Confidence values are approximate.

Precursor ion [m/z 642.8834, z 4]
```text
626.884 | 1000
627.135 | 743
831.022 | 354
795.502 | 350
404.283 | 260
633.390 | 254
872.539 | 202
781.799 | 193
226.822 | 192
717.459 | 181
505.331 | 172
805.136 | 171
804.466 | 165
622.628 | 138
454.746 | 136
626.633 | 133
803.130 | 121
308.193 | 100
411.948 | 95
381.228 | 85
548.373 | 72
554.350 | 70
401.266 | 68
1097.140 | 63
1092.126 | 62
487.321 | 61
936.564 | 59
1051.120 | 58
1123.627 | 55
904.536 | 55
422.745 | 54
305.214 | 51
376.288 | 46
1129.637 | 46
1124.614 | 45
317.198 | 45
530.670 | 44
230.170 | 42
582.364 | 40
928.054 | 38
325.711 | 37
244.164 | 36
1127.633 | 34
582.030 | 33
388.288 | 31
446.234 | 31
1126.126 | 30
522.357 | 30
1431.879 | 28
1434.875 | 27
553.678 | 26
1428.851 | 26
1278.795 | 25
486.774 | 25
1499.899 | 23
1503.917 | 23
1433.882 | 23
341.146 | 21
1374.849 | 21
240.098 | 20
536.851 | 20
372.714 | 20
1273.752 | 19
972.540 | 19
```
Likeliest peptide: (tmtpro)-VTQQM(ox)AGVAEK(tmtpro)PRPK(tmtpro)
Estimated confidence: very high, 99%
Error: +0.2 ppm
Matched intensity: 61%
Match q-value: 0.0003
Protein: Transcription termination/antitermination protein NusG (nusG, Q6MJ02)
Position in protein: 107-121
Protein's organism: Bdellovibrio bacteriovorus
Order not shown by the fragments: G7-V8, A9-E10, P12-R13, P14-K15
Ions assigned:
```text
626.884 | 1000 (parent-64^4)
627.135 | 743 (parent-64^4 M+1)
831.022 | 354 (y10^2)
795.502 | 350 (y9^2)
404.283 | 260 (b1)
633.390 | 254 (b3)
872.539 | 202 (y11-64^2)
781.799 | 193 (n/a)
226.822 | 192 (n/a)
717.459 | 181 (y7^2)
505.331 | 172 (b2)
805.136 | 171 (n/a)
804.466 | 165 (n/a)
622.628 | 138 (n/a)
454.746 | 136 (n/a)
626.633 | 133 (n/a)
803.130 | 121 (n/a)
308.193 | 100 (n/a)
411.948 | 95 (y5^3)
381.228 | 85 (n/a)
548.373 | 72 (y2)
554.350 | 70 (y10^3)
401.266 | 68 (y4^2)
1097.140 | 63 (n/a)
1092.126 | 62 (n/a)
487.321 | 61 (b2-18)
936.564 | 59 (n/a)
1051.120 | 58 (n/a)
1123.627 | 55 (n/a)
904.536 | 55 (y11^2)
422.745 | 54 (n/a)
305.214 | 51 (cleaved tag)
376.288 | 46 (a1)
1129.637 | 46 (n/a)
1124.614 | 45 (n/a)
317.198 | 45 (n/a)
530.670 | 44 (y9^3)
230.170 | 42 (n/a)
582.364 | 40 (n/a)
928.054 | 38 (n/a)
325.711 | 37 (n/a)
244.164 | 36 (n/a)
1127.633 | 34 (n/a)
582.030 | 33 (n/a)
388.288 | 31 (n/a)
446.234 | 31 (n/a)
1126.126 | 30 (n/a)
522.357 | 30 (n/a)
1431.879 | 28 (n/a)
1434.875 | 27 (n/a)
553.678 | 26 (n/a)
1428.851 | 26 (n/a)
1278.795 | 25 (n/a)
486.774 | 25 (n/a)
1499.899 | 23 (n/a)
1503.917 | 23 (n/a)
1433.882 | 23 (n/a)
341.146 | 21 (n/a)
1374.849 | 21 (n/a)
240.098 | 20 (n/a)
536.851 | 20 (n/a)
372.714 | 20 (n/a)
1273.752 | 19 (n/a)
972.540 | 19 (b7-64)
```

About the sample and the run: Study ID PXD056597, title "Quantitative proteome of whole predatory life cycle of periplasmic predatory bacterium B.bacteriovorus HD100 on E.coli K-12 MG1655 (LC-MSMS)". The sample material stems from Bdellovibrio bacteriovorus HD100. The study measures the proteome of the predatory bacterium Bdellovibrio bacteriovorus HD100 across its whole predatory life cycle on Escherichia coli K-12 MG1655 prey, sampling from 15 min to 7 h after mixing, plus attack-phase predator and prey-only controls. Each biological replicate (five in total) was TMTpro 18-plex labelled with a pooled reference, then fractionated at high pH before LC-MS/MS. Sample details: strain: HD100 and K-12 MG1655; material: cell pellet; genotype: wild type; medium: Ca/HEPES buffer. Proteolysis: trypsin. Instrument for these spectra: Orbitrap Fusion Lumos.